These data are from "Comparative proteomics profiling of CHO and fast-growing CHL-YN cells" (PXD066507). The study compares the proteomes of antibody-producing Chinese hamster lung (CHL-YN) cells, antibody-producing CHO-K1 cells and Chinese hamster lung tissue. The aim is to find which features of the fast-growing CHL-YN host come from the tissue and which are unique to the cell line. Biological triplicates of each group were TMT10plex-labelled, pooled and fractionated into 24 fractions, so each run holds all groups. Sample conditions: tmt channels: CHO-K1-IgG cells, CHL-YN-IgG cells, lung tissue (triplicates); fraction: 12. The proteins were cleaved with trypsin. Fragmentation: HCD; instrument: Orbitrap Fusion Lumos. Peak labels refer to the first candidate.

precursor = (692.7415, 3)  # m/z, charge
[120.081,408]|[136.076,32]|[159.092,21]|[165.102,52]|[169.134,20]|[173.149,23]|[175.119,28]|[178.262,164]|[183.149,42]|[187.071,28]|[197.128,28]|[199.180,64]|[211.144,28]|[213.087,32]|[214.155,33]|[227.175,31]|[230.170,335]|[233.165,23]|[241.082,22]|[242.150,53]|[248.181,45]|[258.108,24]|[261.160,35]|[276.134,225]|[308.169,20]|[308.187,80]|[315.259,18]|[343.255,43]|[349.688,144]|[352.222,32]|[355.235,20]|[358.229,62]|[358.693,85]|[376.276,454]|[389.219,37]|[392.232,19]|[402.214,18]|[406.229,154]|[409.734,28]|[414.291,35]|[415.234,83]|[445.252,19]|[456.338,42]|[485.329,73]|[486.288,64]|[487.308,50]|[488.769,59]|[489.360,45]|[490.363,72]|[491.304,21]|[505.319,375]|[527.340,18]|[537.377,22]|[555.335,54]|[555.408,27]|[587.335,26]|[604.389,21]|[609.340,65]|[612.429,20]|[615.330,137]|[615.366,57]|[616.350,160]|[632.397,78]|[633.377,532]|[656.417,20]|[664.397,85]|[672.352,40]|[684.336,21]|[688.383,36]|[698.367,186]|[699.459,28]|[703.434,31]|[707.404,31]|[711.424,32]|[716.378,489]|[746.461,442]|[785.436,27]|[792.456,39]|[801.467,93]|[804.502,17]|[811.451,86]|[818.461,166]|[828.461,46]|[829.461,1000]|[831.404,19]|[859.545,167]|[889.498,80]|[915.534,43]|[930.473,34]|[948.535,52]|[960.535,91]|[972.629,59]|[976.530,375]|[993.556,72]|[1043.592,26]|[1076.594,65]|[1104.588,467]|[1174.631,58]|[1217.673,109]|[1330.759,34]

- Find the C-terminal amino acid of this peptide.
  K, lysine.

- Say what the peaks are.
  376.276 y1 | 505.319 y2 | 633.377 y3 | 746.461 y4 | 859.545 y5 | 972.629 y6 | 358.229 b1 | 486.288 b2 | 615.330 b3 | 716.378 b4 | 829.461 b5 | 976.530 b6 | 1104.588 b7 | 1217.673 b8 | 1330.759 b9 | 487.308 y2-H2O | 615.366 y3-H2O | 616.350 y3-NH3 | 308.187 y3-H2O 2+ | 698.367 b4-H2O | 811.451 b5-H2O | 587.335 a3 | 688.383 a4 | 801.467 a5 | 948.535 a6 | 1076.594 a7 | 199.180 internal LL-CO | 214.155 internal QL-CO | 227.175 internal LL | 233.165 internal LF-CO | 242.150 internal QL | 258.108 internal QE | 261.160 internal LF | 276.134 internal FQ | 355.235 internal QLL | 389.219 internal LFQ | 120.081 imm F | 230.170 whole tag

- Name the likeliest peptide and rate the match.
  {"(tmt)-QQETLFQLLIQEK(tmt)": 0.99}

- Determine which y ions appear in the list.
  y1, y2, y3, y4, y5 and y6.

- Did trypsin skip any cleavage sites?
  No missed sites.

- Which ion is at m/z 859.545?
  m/z 859.545 is y5: the last 5 residues (LIQEK), charge 1+.